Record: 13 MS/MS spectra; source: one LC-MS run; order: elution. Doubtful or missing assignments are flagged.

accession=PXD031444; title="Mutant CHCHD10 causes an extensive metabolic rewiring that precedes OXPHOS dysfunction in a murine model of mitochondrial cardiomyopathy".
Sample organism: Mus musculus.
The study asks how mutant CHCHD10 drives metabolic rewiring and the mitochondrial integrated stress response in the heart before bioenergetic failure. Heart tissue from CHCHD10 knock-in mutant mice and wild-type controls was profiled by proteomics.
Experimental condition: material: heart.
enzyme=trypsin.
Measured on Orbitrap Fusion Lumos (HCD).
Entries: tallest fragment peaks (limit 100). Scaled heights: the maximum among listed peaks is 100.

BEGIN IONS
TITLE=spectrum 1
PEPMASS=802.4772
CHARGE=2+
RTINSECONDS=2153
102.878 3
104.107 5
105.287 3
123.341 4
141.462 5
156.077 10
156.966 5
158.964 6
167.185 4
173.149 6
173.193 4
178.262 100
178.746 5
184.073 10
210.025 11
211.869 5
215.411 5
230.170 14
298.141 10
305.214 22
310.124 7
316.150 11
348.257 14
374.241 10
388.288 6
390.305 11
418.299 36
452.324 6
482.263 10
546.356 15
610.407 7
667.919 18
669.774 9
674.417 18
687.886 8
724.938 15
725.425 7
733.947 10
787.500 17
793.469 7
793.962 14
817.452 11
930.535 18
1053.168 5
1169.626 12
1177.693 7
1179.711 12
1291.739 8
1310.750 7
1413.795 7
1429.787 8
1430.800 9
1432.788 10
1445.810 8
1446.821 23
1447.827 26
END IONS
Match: (tmtpro)-IQQLK(tmtpro)NN(deam)H
Conf.: 50%
Lower-ranked matches: (tmtpro)-IQQLK(tmtpro)N(deam)NH, probability 45%
Organism: Mus musculus
Labelled peaks (best match): 156.077 [y1 +H]; 817.452 [y4 +K(tmtpro)NN(deam)]; 930.535 [y5 +L]; 418.299 [b1 +(tmtpro)-I]; 546.356 [b2 +Q]; 674.417 [b3 +Q]; 787.500 [b4 +L]; 610.407 [b5 2+ +K(tmtpro)]; 724.938 [b7 2+ +NN(deam)]; 1169.626 [y7-NH3]; 390.305 [a1]; 793.469 [precursor-H2O 2+]; 793.962 [precursor-NH3 2+]; 305.214 [intact tag]

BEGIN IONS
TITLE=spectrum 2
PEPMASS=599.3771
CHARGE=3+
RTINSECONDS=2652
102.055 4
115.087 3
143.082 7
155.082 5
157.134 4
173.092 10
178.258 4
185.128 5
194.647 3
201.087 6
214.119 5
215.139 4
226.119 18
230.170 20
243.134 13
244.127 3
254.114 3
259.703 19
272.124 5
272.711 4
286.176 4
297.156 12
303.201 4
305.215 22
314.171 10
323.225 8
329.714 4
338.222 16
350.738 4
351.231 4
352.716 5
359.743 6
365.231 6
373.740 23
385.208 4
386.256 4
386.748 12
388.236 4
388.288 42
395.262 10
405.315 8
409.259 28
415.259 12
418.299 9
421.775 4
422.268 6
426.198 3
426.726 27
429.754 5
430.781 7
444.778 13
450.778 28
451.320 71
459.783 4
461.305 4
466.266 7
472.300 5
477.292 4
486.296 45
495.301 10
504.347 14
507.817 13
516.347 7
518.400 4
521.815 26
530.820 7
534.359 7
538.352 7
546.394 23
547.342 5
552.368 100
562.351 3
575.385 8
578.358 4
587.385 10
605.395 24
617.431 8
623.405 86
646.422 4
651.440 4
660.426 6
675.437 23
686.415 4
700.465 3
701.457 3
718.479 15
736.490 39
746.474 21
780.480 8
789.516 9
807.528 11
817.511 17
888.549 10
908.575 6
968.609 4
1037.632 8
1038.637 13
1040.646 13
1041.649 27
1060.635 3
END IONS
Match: K(tmtpro)LEAAATALATK(tmtpro)
Conf.: 95%
Lower-ranked matches: (tmtpro)-KLEAAATALATK(tmtpro), probability 5%
Modified residues: a TMTpro tag on K1 and a TMTpro tag on K12
Intensity explained: 64%
Bond coverage: 10 of 11
Organism: Mus musculus
Labelled peaks (best match): 451.320 [y1 +K(tmtpro)]; 552.368 [y2 +T]; 623.405 [y3 +A]; 736.490 [y4 +L]; 807.528 [y5 +A]; 908.575 [y6 +T]; 546.394 [b2 +K(tmtpro)L]; 675.437 [b3 +E]; 338.222 [b3 2+]; 746.474 [b4 +A]; 373.740 [b4 2+]; 817.511 [b5 +A]; 409.259 [b5 2+]; 888.549 [b6 +A]; 444.778 [b6 2+]; 495.301 [b7 2+ +T]; 1060.635 [b8 +A]; 530.820 [b8 2+]; 534.359 [y2-H2O]; 605.395 [y3-H2O]; 303.201 [y3-H2O 2+]; 718.479 [y4-H2O]; 359.743 [y4-H2O 2+]; 789.516 [y5-H2O]; 395.262 [y5-H2O 2+]; 365.231 [b4-NH3 2+]; 486.296 [b7-H2O 2+]; 521.815 [b8-H2O 2+]; 578.358 [b9-H2O 2+]; 405.315 [a1]; 518.400 [a2]; 115.087 [int AA-CO]; 143.082 [int AA]; 155.082 [int AT-H2O]; 157.134 [int AL-CO]; 173.092 [int AT]; 185.128 [int AL]; 201.087 [int EA]; 214.119 [int AAA]; 215.139 [int LE-CO]; 226.119 [int AAT-H2O]; 243.134 [int LE]; 244.127 [int AAT]; 254.114 [int EAA-H2O]; 272.124 [int EAA]; 286.176 [int TAL]; 314.171 [int LEA]; 385.208 [int LEAA]; 102.055 [immonium E]; 305.215 [intact tag]

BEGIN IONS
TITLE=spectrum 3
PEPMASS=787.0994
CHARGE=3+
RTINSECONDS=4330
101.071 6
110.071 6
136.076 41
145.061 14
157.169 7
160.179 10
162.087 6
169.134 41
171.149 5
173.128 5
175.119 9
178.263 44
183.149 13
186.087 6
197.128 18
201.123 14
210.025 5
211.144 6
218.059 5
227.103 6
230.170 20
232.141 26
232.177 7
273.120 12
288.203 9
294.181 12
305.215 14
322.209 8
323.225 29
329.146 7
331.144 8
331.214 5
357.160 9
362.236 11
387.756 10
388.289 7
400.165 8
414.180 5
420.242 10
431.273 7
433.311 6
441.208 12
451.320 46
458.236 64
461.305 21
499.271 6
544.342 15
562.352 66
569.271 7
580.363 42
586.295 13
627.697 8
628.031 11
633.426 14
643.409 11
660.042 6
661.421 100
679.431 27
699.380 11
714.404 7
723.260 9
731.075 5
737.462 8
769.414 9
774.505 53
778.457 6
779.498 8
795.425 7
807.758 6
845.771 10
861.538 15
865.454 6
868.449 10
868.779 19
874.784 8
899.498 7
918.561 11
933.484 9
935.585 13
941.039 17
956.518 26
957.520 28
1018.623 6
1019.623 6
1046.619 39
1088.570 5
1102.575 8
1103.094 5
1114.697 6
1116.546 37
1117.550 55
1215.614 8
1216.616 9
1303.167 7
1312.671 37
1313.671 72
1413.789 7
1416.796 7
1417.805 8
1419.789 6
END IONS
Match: (tmtpro)-GVTVLSGQPVC(cam)GLSLQPEGR isolated at M+1
Conf.: 99%
Modified residues: a TMTpro tag on the N-terminus and carbamidomethylation on C11
Intensity explained: 53%
Bond coverage: 17 of 19
Organism: Mus musculus
Labelled peaks: 175.119 [y1 +R]; 232.141 [y2 +G]; 458.236 [y4 +PE]; 586.295 [y5 +Q]; 699.380 [y6 +L]; 899.498 [y8 +LS]; 956.518 [y9 +G]; 1116.546 [y10 +C(cam)]; 1215.614 [y11 +V]; 1312.671 [y12 +P]; 362.236 [b1 +(tmtpro)-G]; 461.305 [b2 +V]; 562.352 [b3 +T]; 661.421 [b4 +V]; 774.505 [b5 +L]; 861.538 [b6 +S]; 918.561 [b7 +G]; 1046.619 [b8 +Q]; 441.208 [y4-NH3]; 569.271 [y5-NH3]; 544.342 [b3-H2O]; 643.409 [b4-H2O]; 433.311 [a2]; 633.426 [a4]; 1018.623 [a8]; 273.120 [int SGQ]; 331.144 [int C(cam)GL]; 357.160 [int PVC(cam)]; 414.180 [int PVC(cam)G]; 101.071 [immonium Q]; 305.215 [intact tag]; 957.520 [y9 iso1]; 1019.623 [a8 iso1]; 1117.550 [y10 iso1]; 1216.616 [y11 iso1]; 1313.671 [y12 iso1]

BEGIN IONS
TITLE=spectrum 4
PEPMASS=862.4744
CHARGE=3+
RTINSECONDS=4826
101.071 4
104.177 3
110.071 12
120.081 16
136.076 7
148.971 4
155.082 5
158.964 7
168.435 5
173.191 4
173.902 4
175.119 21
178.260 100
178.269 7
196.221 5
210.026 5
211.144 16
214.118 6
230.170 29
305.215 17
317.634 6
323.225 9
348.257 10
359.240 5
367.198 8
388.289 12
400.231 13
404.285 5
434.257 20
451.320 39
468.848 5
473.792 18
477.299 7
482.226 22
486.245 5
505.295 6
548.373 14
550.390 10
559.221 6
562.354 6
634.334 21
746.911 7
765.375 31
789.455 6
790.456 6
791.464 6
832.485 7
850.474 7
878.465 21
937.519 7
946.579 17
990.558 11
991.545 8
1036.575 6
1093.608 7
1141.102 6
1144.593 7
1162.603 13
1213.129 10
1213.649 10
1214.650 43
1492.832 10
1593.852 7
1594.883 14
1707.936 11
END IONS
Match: (tmtpro)-EAEMLLTGGFGLDK(tmtpro)NPQR isolated at M+1
Conf.: 99%
Modified residues: a TMTpro tag on the N-terminus and a TMTpro tag on K14
Intensity explained: 31%
Bond coverage: 10 of 17
Organism: Mus musculus
Labelled peaks: 175.119 [y1 +R]; 400.231 [y3 +PQ]; 946.579 [y5 +K(tmtpro)N]; 473.792 [y5 2+]; 1492.832 [y11]; 746.911 [y11 2+]; 1593.852 [y12 +T]; 434.257 [b1 +(tmtpro)-E]; 505.295 [b2 +A]; 634.334 [b3 +E]; 765.375 [b4 +M]; 878.465 [b5 +L]; 991.545 [b6 +L]; 477.299 [a2]; 101.071 [immonium Q]; 120.081 [immonium F]; 305.215 [intact tag]

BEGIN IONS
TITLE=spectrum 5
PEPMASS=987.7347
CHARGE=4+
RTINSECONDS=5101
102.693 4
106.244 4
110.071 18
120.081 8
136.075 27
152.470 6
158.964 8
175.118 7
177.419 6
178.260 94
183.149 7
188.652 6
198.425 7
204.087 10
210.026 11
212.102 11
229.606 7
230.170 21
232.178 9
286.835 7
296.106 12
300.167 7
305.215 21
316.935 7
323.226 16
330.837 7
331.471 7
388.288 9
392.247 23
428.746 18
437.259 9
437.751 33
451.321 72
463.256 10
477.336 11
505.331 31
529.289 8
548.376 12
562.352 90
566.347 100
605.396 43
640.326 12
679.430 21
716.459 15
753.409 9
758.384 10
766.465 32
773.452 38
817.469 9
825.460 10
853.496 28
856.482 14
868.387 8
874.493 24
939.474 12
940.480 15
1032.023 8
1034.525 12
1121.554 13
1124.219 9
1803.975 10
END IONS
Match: (tmtpro)-SLGPNTC(cam)SSN(deam)GSSLYFIHGPNLYC(cam)YSSIDK(tmtpro)
Conf.: 70%
Lower-ranked matches: (tmtpro)-SLGPNTC(cam)SSNGSSLYFIHGPN(deam)LYC(cam)YSSIDK(tmtpro), probability 15%
Organism: Mus musculus
Labelled peaks (best match): 451.321 [y1 +K(tmtpro)]; 566.347 [y2 +D]; 679.430 [y3 +I]; 766.465 [y4 +S]; 853.496 [y5 +S]; 392.247 [b1 +(tmtpro)-S]; 505.331 [b2 +L]; 562.352 [b3 +G]; 773.452 [b5 +PN]; 874.493 [b6 +T]; 1034.525 [b7 +C(cam)]; 1121.554 [b8 +S]; 856.482 [b6-H2O]; 477.336 [a2]; 212.102 [int PN]; 110.071 [immonium H]; 120.081 [immonium F]; 136.075 [immonium Y]; 305.215 [intact tag]

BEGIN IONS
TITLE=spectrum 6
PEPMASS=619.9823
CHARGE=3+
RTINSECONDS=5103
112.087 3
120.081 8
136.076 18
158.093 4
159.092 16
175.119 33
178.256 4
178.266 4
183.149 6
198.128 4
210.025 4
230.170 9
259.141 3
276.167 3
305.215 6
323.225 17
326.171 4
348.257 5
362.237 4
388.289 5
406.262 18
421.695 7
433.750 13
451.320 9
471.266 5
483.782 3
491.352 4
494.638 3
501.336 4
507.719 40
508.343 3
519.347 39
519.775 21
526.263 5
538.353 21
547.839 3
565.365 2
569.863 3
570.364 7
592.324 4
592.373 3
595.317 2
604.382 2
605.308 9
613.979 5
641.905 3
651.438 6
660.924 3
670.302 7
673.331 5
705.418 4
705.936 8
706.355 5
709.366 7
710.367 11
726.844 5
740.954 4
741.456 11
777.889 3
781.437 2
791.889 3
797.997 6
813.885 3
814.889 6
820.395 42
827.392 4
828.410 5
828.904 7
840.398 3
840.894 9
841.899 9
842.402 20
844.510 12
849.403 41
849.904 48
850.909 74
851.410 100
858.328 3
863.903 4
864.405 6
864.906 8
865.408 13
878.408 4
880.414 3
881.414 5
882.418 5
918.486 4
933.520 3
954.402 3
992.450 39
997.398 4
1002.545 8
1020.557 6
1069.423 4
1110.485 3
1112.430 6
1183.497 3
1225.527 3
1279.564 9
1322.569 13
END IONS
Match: (tmtpro)-TIPIDGDFFSYTR, carrying a sodium ion in place of a proton (+21.982 Da) at an undetermined site
Conf.: 90%
Organism: Mus musculus
Labelled peaks: 175.119 [y1 +R]; 276.167 [y2 +T]; 526.263 [y4 +SY]; 673.331 [y5 +F]; 820.395 [y6 +F]; 992.450 [y8 +GD]; 670.302 [y11 2+ +PID(na)]; 726.844 [y12 2+ +I]; 406.262 [b1 +(tmtpro)-T]; 519.347 [b2 +I]; 158.093 [y1-NH3]; 259.141 [y2-NH3]; 1112.430 [y9-NH3]; 1322.569 [y11-NH3]; 501.336 [b2-H2O]; 491.352 [a2]; 613.979 [precursor-H2O 3+]; 112.087 [immonium R-NH3]; 120.081 [immonium F]; 136.076 [immonium Y]; 305.215 [intact tag]

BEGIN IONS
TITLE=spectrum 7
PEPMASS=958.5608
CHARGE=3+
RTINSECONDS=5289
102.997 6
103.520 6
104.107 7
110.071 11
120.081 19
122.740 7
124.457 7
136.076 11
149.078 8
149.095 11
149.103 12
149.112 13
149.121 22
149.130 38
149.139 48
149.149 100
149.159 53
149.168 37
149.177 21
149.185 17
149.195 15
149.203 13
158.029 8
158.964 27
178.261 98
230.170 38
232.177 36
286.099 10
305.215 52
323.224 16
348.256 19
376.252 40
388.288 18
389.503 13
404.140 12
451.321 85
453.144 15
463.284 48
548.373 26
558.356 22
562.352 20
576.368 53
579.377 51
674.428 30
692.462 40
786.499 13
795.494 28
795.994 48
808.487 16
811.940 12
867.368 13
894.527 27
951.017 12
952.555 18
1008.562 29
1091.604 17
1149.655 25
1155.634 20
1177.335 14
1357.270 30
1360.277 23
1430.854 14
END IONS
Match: (tmtpro)-ASIPLK(tmtpro)ELEQFNSDIQK(tmtpro) isolated at M+1
Conf.: 95%
Modified residues: a TMTpro tag on the N-terminus, a TMTpro tag on K6 and a TMTpro tag on K17
Intensity explained: 43%
Bond coverage: 12 of 16
Organism: Mus musculus
Labelled peaks: 451.321 [y1 +K(tmtpro)]; 579.377 [y2 +Q]; 692.462 [y3 +I]; 894.527 [y5 +SD]; 1008.562 [y6 +N]; 1155.634 [y7 +F]; 376.252 [b1 +(tmtpro)-A]; 463.284 [b2 +S]; 576.368 [b3 +I]; 786.499 [b5 +PL]; 674.428 [b7 2+ +K(tmtpro)E]; 795.494 [b9 2+ +LE]; 562.352 [y2-NH3]; 558.356 [b3-H2O]; 348.256 [a1]; 548.373 [a3]; 952.555 [precursor-NH3 3+]; 120.081 [immonium F]; 305.215 [intact tag]; 795.994 [b9 2+ iso1]

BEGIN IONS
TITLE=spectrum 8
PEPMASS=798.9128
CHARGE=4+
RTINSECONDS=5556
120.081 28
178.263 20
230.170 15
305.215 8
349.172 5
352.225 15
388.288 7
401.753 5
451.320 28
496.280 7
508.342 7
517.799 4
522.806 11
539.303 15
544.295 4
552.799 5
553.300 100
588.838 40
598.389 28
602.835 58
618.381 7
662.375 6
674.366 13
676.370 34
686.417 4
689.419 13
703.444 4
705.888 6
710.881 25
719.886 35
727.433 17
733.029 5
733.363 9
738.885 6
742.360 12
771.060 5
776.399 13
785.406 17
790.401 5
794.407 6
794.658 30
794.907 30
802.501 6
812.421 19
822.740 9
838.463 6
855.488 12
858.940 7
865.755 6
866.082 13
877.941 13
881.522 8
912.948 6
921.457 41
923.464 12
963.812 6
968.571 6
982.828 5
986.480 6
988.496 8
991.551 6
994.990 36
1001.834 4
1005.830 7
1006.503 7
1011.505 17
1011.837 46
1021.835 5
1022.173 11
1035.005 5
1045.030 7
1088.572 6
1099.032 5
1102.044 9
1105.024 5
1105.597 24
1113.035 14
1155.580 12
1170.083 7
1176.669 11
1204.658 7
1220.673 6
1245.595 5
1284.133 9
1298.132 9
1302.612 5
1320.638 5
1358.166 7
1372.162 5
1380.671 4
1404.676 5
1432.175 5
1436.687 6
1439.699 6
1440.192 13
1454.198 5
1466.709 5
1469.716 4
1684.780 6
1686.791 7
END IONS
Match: no reliable match

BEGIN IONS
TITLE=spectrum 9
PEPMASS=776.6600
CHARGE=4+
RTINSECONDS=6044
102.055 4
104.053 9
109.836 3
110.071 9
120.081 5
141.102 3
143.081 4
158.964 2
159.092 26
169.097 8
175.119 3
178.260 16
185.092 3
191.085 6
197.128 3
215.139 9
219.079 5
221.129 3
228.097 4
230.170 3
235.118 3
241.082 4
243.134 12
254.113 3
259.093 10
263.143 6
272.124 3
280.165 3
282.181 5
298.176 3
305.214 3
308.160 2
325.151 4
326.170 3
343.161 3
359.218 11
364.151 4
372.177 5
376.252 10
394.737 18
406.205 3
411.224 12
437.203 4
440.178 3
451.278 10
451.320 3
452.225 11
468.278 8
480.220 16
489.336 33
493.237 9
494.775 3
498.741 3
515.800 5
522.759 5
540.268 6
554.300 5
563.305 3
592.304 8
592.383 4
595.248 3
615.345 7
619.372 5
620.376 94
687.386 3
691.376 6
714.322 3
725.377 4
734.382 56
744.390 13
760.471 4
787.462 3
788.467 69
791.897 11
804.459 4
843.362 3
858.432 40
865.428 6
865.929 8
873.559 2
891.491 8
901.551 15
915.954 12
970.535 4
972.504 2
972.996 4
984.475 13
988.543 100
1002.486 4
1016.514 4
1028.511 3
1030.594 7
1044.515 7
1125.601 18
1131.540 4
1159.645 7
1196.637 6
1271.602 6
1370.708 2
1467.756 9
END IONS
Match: (tmtpro)-ALMPALEELTFDPSSAHPSLVVSSSGR isolated at M+1
Conf.: 99%
Modified residues: a TMTpro tag on the N-terminus
Intensity explained: 70%
Bond coverage: 22 of 26
Organism: Mus musculus
Labelled peaks: 175.119 [y1 +R]; 406.205 [y4 +SSG]; 493.237 [y5 +S]; 592.304 [y6 +V]; 691.376 [y7 +V]; 804.459 [y8 +L]; 891.491 [y9 +S]; 988.543 [y10 +P]; 494.775 [y10 2+]; 1125.601 [y11 +H]; 563.305 [y11 2+]; 1196.637 [y12 +A]; 1370.708 [y14 +SS]; 1467.756 [y15 +P]; 734.382 [y15 2+]; 791.897 [y16 2+ +D]; 865.428 [y17 2+ +F]; 915.954 [y18 2+ +T]; 972.504 [y19 2+ +L]; 376.252 [b1 +(tmtpro)-A]; 489.336 [b2 +L]; 620.376 [b3 +M]; 788.467 [b5 +PA]; 901.551 [b6 +L]; 1030.594 [b7 +E]; 1159.645 [b8 +E]; 970.535 [y10-H2O]; 554.300 [y11-H2O 2+]; 725.377 [y15-H2O 2+]; 1028.511 [y20-NH3 2+]; 592.383 [a3]; 760.471 [a5]; 873.559 [a6]; 141.102 [int PA-CO]; 169.097 [int PA]; 185.092 [int PS]; 197.128 [int LT-H2O]; 215.139 [int LT]; 235.118 [int HP]; 241.082 [int EE-H2O]; 243.134 [int LE]; 254.113 [int PSS-H2O]; 259.093 [int EE]; 272.124 [int PSS]; 280.165 [int PSL-H2O]; 282.181 [int PAL]; 298.176 [int PSL]; 343.161 [int PSSA]; 364.151 [int TFD]; 372.177 [int LEE]; 411.224 [int PALE]; 480.220 [int PSSAH]; 540.268 [int PALEE]; 102.055 [immonium E]; 104.053 [immonium M]; 110.071 [immonium H]; 120.081 [immonium F]; 305.214 [intact tag]; 865.929 [y17 2+ iso1]

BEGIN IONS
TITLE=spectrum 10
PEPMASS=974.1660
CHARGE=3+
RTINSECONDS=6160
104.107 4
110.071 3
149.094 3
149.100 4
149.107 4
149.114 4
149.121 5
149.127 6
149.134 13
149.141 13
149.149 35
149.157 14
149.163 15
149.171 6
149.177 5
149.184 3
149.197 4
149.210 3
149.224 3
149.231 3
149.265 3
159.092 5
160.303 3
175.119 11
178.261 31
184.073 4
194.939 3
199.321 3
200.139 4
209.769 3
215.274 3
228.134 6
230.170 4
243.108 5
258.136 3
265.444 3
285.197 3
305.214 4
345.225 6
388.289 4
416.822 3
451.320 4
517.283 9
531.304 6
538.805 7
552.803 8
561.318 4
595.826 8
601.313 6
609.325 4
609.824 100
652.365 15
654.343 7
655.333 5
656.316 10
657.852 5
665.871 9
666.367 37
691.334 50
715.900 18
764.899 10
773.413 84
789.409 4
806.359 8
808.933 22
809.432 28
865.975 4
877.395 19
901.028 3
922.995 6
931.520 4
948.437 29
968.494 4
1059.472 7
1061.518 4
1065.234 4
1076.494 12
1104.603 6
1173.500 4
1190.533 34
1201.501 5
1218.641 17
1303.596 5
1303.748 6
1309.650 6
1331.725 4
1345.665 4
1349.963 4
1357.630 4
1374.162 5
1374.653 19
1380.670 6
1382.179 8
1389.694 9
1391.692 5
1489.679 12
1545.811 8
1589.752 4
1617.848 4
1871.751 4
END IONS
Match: (tmtpro)-ERESLNANIVDAINQAADC(cam)WGIR isolated at M+1
Conf.: 99%
Modified residues: a TMTpro tag on the N-terminus and carbamidomethylation on C19
Intensity explained: 60%
Bond coverage: 16 of 22
Organism: Mus musculus
Labelled peaks: 175.119 [y1 +R]; 345.225 [y3 +GI]; 531.304 [y4 +W]; 691.334 [y5 +C(cam)]; 806.359 [y6 +D]; 877.395 [y7 +A]; 948.437 [y8 +A]; 1076.494 [y9 +Q]; 1190.533 [y10 +N]; 1374.653 [y12 +AI]; 1489.679 [y13 +D]; 517.283 [b6 2+]; 1104.603 [b7 +A]; 552.803 [b7 2+]; 1218.641 [b8 +N]; 609.824 [b8 2+]; 1331.725 [b9 +I]; 666.367 [b9 2+]; 715.900 [b10 2+ +V]; 1545.811 [b11 +D]; 773.413 [b11 2+]; 808.933 [b12 2+ +A]; 1059.472 [y9-NH3]; 1357.630 [y12-NH3]; 789.409 [b4-NH3]; 601.313 [b8-NH3 2+]; 657.852 [b9-NH3 2+]; 764.899 [b11-NH3 2+]; 200.139 [int LN-CO]; 228.134 [int LN]; 243.108 [int NQ]; 159.092 [immonium W]; 305.214 [intact tag]; 809.432 [b12 2+ iso1]

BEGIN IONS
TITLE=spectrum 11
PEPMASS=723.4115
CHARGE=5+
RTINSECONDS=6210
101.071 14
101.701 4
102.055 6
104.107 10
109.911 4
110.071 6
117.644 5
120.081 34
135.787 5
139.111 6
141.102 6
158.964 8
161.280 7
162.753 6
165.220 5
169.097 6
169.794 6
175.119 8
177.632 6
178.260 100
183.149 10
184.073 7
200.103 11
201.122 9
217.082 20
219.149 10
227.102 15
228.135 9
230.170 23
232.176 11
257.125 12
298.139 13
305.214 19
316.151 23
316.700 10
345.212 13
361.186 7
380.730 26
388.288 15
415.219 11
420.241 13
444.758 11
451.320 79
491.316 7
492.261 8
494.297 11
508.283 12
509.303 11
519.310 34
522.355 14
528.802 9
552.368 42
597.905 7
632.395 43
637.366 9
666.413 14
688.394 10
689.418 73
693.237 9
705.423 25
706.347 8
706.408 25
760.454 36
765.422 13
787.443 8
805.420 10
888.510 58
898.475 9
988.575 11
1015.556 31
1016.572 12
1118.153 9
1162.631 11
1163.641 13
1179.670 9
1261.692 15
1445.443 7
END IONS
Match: (tmtpro)-DVLGAQVSEVVPLPEHGVSVVFVNLGNTK(tmtpro) isolated at M+1
Conf.: 60%
Lower-ranked matches: (tmtpro)-DVLGAQVSEVVPLPEHGVSVVFVN(deam)LGNTK(tmtpro), probability 30%
Organism: Mus musculus
Labelled peaks (best match): 451.320 [y1 +K(tmtpro)]; 552.368 [y2 +T]; 666.413 [y3 +N]; 420.241 [b1 +(tmtpro)-D]; 519.310 [b2 +V]; 632.395 [b3 +L]; 689.418 [b4 +G]; 760.454 [b5 +A]; 888.510 [b6 +Q]; 705.423 [y4-H2O]; 706.408 [y4-NH3]; 1179.670 [y8-NH3]; 491.316 [a2]; 200.103 [int AQ]; 217.082 [int SE]; 227.102 [int PE]; 228.135 [int QV]; 257.125 [int GAQ]; 298.139 [int VSE-H2O]; 316.151 [int VSE]; 361.186 [int FVN]; 415.219 [int VSEV]; 101.071 [immonium Q]; 102.055 [immonium E]; 110.071 [immonium H]; 120.081 [immonium F]; 305.214 [intact tag]

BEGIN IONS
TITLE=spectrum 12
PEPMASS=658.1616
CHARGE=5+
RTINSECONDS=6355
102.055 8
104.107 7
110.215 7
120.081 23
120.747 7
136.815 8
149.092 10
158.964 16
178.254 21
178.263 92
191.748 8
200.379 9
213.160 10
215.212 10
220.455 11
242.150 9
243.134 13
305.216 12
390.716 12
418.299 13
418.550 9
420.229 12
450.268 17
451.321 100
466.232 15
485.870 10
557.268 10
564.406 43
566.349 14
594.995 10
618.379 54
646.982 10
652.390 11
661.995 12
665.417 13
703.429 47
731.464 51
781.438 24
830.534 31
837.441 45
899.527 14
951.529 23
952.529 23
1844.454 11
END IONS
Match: (tmtpro)-LAELVIEVLQQNEEHHAEPHVDK(tmtpro) isolated at M+1
Conf.: 85%
Modified residues: a TMTpro tag on the N-terminus and a TMTpro tag on K23
Intensity explained: 36%
Bond coverage: 8 of 22
Organism: Mus musculus
Labelled peaks: 451.321 [y1 +K(tmtpro)]; 566.349 [y2 +D]; 665.417 [y3 +V]; 899.527 [y5 +PH]; 450.268 [y5 2+]; 418.299 [b1 +(tmtpro)-L]; 618.379 [b3 +AE]; 731.464 [b4 +L]; 830.534 [b5 +V]; 102.055 [immonium E]; 305.216 [intact tag]

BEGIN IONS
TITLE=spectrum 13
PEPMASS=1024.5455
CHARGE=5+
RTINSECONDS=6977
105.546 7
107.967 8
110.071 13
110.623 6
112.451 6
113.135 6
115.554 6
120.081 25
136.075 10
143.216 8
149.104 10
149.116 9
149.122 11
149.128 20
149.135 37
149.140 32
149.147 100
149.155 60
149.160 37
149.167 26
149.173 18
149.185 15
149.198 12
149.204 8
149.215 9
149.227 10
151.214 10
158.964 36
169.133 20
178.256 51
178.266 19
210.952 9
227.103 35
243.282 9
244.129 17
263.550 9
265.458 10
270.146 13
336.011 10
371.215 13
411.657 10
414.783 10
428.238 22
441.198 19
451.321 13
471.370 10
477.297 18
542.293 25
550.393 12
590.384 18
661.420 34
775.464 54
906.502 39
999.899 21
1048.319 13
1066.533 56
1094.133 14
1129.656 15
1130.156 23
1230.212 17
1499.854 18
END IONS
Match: (tmtpro)-ATIANMC(cam)PEYGATAAFFPVDEVSIAYLLQTGREEDK(tmtpro)VK(tmtpro) isolated at M+1
Conf.: 90%
Modified residues: a TMTpro tag on the N-terminus, carbamidomethylation on C7, a TMTpro tag on K36 and a TMTpro tag on K38
Intensity explained: 32%
Bond coverage: 11 of 37
Organism: Mus musculus
Labelled peaks: 451.321 [y1 +K(tmtpro)]; 550.393 [y2 +V]; 1094.133 [y13 2+]; 1129.656 [y14 2+ +A]; 999.899 [y21 3+]; 477.297 [b2 +(tmtpro)-AT]; 590.384 [b3 +I]; 661.420 [b4 +A]; 775.464 [b5 +N]; 906.502 [b6 +M]; 1066.533 [b7 +C(cam)]; 244.129 [int ATA]; 441.198 [int PVDE]; 120.081 [immonium F]; 136.075 [immonium Y]; 1130.156 [y14 2+ iso1]